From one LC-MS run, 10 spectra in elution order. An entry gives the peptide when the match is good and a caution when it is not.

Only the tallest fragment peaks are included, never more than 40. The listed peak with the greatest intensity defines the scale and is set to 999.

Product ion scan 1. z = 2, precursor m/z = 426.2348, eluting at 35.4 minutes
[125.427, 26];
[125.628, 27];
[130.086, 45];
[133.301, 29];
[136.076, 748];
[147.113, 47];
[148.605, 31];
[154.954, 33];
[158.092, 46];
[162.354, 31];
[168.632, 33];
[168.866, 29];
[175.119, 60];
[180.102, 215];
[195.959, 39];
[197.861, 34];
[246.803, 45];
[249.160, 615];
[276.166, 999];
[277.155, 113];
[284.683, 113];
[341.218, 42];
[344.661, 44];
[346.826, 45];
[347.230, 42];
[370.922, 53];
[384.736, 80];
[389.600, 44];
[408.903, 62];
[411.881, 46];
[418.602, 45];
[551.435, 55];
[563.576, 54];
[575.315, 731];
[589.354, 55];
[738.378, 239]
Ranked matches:
1. LYALDTR [45%]
Peak labels: 276.166 [y2] | 136.076 [imm. Y] | 575.315 [y5] | 249.160 [a2] | 738.378 [y6] | 277.155 [b2] | 175.119 [y1] | 158.092 [y1-NH3]

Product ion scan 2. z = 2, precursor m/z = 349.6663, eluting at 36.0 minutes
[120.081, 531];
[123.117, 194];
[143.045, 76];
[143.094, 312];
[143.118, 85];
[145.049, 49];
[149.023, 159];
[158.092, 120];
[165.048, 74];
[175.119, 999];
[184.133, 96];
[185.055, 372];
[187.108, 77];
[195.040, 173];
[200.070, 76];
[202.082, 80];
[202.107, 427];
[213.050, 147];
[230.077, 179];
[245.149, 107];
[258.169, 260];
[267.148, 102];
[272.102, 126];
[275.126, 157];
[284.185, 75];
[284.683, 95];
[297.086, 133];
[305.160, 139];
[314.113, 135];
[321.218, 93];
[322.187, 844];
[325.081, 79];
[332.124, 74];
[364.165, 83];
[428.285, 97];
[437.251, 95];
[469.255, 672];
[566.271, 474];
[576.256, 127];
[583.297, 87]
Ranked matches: no confident match

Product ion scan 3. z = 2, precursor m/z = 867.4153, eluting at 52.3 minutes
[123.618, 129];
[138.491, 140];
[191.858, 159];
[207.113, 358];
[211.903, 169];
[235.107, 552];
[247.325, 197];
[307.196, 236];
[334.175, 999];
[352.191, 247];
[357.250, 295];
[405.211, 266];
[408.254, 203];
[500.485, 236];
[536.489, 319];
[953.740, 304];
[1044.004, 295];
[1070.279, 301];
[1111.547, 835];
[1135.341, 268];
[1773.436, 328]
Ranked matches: no confident match

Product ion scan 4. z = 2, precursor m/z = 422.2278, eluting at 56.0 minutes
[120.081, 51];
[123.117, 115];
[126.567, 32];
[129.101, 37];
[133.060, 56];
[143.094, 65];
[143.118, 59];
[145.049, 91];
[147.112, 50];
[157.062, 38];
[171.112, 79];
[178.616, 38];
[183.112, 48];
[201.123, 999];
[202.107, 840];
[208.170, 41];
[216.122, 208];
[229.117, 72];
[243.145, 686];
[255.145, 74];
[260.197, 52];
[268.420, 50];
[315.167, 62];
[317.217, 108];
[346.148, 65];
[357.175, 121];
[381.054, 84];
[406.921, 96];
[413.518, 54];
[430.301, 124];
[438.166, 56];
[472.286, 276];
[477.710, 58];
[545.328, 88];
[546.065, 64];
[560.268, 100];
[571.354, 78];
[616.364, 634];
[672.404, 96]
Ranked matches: unidentified

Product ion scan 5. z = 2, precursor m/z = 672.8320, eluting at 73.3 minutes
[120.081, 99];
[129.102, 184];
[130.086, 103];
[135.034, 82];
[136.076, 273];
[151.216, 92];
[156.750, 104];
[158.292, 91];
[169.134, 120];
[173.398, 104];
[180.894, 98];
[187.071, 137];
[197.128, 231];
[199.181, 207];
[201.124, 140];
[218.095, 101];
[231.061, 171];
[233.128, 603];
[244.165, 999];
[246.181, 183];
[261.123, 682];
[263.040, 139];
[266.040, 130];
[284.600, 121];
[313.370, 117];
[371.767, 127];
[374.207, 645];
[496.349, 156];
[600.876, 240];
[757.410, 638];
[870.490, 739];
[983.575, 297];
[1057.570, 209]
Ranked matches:
1. DDGETVEELIPK [65%]
Peak labels: 244.165 [y2] | 1057.570 [y9] | 129.102 [y1-H2O] | 231.061 [b2] | 130.086 [y1-NH3]

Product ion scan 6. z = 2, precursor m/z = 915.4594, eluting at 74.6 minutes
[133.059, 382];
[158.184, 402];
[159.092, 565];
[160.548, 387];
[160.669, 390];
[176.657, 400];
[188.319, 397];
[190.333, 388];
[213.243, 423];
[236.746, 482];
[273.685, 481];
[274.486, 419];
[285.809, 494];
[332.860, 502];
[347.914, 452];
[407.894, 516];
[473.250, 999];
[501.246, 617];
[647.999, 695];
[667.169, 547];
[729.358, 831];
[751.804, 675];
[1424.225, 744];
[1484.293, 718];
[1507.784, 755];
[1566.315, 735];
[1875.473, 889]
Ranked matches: none found

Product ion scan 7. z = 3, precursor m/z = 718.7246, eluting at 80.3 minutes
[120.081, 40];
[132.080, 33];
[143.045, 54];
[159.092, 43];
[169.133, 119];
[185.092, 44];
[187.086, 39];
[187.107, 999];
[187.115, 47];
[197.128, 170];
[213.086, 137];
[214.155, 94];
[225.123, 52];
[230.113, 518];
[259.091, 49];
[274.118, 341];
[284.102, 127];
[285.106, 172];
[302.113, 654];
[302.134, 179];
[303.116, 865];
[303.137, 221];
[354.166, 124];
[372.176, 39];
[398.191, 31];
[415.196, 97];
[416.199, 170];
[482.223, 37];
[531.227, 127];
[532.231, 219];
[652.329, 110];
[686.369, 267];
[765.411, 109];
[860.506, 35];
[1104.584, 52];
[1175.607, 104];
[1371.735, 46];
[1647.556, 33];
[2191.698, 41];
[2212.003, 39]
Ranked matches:
1. QLEELGIPVADETIEELKK [60%]
Peak labels: 686.369 [y12 2+] | 354.166 [b3-NH3] | 652.329 [b6-H2O] | 765.411 [b7-H2O] | 1175.607 [y10] | 214.155 [a2] | 225.123 [b2-NH3] | 1104.584 [y9] | 1371.735 [y12] | 482.223 [b4-H2O] | 860.506 [y7]

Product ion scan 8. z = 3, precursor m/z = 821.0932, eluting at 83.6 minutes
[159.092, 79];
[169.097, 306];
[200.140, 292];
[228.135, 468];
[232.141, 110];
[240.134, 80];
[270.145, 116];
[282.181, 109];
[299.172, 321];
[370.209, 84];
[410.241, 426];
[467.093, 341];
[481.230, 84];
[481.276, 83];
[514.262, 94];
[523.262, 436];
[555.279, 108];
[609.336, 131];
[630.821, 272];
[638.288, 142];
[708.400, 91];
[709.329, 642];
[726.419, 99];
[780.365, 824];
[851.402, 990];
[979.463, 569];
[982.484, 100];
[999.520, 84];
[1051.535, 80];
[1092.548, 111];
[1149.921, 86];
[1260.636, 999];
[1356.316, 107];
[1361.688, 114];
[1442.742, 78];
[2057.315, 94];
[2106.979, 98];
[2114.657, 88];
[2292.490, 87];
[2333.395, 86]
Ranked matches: not identified

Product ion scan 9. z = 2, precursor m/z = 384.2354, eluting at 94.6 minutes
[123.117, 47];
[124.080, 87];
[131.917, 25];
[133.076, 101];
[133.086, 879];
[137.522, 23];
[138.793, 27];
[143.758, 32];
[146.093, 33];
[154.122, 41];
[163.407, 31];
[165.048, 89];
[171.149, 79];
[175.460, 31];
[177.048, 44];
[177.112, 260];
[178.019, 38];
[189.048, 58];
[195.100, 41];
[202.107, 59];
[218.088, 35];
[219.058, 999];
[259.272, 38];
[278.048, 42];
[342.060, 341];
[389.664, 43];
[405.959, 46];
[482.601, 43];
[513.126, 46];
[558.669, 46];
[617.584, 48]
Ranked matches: unidentified

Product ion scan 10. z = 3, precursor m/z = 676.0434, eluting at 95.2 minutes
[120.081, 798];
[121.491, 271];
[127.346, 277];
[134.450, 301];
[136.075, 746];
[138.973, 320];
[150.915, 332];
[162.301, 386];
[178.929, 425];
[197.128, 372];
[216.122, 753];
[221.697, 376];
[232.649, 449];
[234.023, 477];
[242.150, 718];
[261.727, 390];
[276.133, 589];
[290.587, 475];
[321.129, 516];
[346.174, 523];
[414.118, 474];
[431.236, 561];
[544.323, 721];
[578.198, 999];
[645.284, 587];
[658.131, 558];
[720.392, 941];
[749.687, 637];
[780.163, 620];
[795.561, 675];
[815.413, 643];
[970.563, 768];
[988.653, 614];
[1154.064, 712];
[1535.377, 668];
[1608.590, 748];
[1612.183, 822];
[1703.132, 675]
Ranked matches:
1. ETTAEVAILQAEILLAQGR [60%]
Peak labels: 970.563 [y9] | 216.122 [y4 2+] | 544.323 [y5] | 815.413 [b8] | 431.236 [y4]

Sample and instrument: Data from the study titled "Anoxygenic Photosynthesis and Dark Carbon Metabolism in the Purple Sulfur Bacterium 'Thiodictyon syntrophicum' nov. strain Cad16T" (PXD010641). Sample: Candidatus Thiodictyon syntrophicum str. Cad16. Purple sulfur bacterium str. Cad16T cultures were incubated in dialysis bags in the Lake Cadagno chemocline for three months. Samples were taken during day (light) and night (dark) to compare the proteome by label-free quantitative proteomics. Sample details: strain: Cad16T; genome: GCA_002813775.1; material: cells from in situ dialysis bag culture; medium: autotrophic Pfennig's medium II; setting: Lake Cadagno chemocline, in situ. Cleavage enzyme: trypsin. The instrument in this experiment was Q Exactive; ions were fragmented by HCD.